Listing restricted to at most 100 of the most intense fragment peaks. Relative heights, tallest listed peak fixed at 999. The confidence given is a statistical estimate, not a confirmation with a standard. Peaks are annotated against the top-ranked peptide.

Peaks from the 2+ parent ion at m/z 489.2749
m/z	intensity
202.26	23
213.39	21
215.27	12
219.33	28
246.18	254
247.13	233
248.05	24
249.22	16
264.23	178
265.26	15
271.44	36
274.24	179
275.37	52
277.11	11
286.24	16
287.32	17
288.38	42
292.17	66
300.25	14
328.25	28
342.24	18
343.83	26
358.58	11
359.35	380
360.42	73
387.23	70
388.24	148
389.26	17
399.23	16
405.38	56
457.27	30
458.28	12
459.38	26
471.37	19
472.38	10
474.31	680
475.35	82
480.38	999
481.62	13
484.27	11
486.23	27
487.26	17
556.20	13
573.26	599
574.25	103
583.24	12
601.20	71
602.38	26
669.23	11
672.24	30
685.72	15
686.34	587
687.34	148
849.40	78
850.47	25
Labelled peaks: 264.23 a2, 274.24 b2-H2O, 288.38 y2, 292.17 b2, 343.83 y6(2+), 359.35 y3, 360.42 y3+i, 387.23 b3-H2O, 388.24 b3-NH3, 389.26 b3-NH3+i, 405.38 b3, 457.27 y4-NH3, 458.28 y4-NH3+i, 474.31 y4, 475.35 y4+i, 480.38 parent-H2O(2+), 486.23 b4-H2O, 573.26 y5, 574.25 y5+i, 601.20 b5-H2O, 672.24 b6-H2O, 686.34 y6, 687.34 y6+i, 849.40 y7, 850.47 y7+i
Proposed sequence: QYLVDALR
Probability correct: 0.99
Mods: none; Formula: C44H72N12O13; Monoisotopic mass: 976.5342 Da; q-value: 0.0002; From protein: Homoserine dehydrogenase (hom, P19582); Observed mass: 976.535 Da

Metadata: The analysed material came from Bacillus subtilis subsp. subtilis NCIB 3610 = ATCC 6051 = DSM 10. Experimental condition: strain: NCIB 3610; material: pellicle biofilm cells; time: 32 h. Enzymatic digestion was performed using trypsin. Precursor fragmentation: HCD. Low-resolution MS/MS; allow 0.5 m/z on fragment masses.